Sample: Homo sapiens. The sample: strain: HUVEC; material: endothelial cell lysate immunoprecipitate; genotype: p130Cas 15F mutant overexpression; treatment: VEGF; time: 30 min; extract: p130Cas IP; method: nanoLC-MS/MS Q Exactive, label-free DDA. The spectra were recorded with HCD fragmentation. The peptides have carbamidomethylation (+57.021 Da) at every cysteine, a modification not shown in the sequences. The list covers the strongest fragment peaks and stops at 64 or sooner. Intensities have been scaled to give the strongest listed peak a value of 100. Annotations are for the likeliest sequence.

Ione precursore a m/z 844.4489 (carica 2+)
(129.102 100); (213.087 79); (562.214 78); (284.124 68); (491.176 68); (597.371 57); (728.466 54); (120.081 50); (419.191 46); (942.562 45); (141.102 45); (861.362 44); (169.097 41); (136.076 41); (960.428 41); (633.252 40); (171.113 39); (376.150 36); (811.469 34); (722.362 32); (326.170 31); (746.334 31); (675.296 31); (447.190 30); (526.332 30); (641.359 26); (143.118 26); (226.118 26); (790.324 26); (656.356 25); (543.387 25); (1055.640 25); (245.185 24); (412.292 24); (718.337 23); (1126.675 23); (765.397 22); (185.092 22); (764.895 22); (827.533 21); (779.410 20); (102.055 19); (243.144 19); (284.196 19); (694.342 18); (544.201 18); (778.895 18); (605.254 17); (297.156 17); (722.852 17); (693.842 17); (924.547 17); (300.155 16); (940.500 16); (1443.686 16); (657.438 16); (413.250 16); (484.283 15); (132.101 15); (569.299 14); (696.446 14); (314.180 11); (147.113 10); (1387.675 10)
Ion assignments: y1 +I = 132.101 | y2 +I = 245.185 | y5 +KIG = 543.387 | y6 +N = 657.438 | y7 +A = 728.466 | y8 +V = 827.533 | y9 +D = 942.562 | y10 +L = 1055.640 | y11 +A = 1126.675 | b2 +AP = 169.097 | b3 +D = 284.124 | b4 +Y = 447.190 | b5 +D = 562.214 | b6 +A = 633.252 | b7 +L = 746.334 | b8 +D = 861.362 | b9 +V = 960.428 | b13++ = 693.842 | b14++ +G = 722.362 | b15++ +I = 778.895 | y3-H2O = 284.196 | y9-H2O = 924.547 | b5-H2O = 544.201 | a2 = 141.102 | a4 = 419.191 | a6 = 605.254 | a7 = 718.337 | int VA-CO = 143.118 | int VA = 171.113 | int PD-CO = 185.092 | int PD = 213.087 | int NK = 243.144 | int DAL = 300.155 | int ANK = 314.180 | int PDY = 376.150 | int KIGI = 412.292 | int VANK = 413.250 | int PDYD = 491.176 | int PDYDAL = 675.296 | imm. Y = 136.076 | b13++ isotope = 694.342
Top candidate: APDYDALDVANKIGII (secure)
Molecular formula: C76H122N18O25
Calculated mass: 1686.8829 Da
Observed mass: 1686.883 Da